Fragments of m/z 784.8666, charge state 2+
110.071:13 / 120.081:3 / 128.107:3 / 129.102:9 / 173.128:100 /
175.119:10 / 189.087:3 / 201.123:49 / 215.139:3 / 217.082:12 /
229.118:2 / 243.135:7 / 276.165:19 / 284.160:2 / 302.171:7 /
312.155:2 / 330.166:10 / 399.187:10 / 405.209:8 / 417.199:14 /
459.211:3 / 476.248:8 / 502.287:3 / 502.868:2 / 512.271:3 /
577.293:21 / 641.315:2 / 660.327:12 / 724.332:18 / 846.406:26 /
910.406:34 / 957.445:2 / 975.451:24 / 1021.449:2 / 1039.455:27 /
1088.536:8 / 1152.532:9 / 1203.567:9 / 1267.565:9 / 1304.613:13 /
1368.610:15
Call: SITDLEWM(+15.99)TAETR [0.99]
Mods: oxidation on M8; Molecular formula: C66H105N17O25S; Precursor error: -0.1 ppm; Bonds covered: 11 of 12; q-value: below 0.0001; Observed mass: 1567.719 Da
Peak labels: y(1)+ (175.119), y(2)+ (276.165), y(3)+ (405.209), y(4)+ (476.248), y(5)+ (577.293), y(6)+ (724.332), y(7)+ (910.406), y(8)+ (1039.455), y(9)+ (1152.532), y(10)+ (1267.565), y(11)+ (1368.610), b(2)+ (201.123), b(3)+ (302.171), b(4)+ (417.199), y(6)-CH4SO+ (660.327), y(7)-CH4SO+ (846.406), y(8)-CH4SO+ (975.451), y(8)-H2O+ (1021.449), y(9)-CH4SO+ (1088.536), y(10)-CH4SO+ (1203.567), y(11)-CH4SO+ (1304.613), b(3)-H2O+ (284.160), b(4)-H2O+ (399.187), b(5)-H2O+ (512.271), b(6)-H2O+ (641.315), a(2)+ (173.128), internal-TD-CO (189.087), internal-IT (215.139), internal-TD (217.082), internal-DL (229.118), internal-LE (243.135), internal-ITD-H2O (312.155), internal-ITD (330.166), internal-TDLE (459.211)

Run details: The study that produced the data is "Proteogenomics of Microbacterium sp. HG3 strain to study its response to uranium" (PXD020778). Source species: Microbacterium sp. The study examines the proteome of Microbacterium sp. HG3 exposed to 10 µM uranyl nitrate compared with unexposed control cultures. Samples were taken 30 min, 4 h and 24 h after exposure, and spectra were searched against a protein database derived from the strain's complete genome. Sample conditions: strain: HG3. For digestion, trypsin was used. Instrument: Q Exactive HF.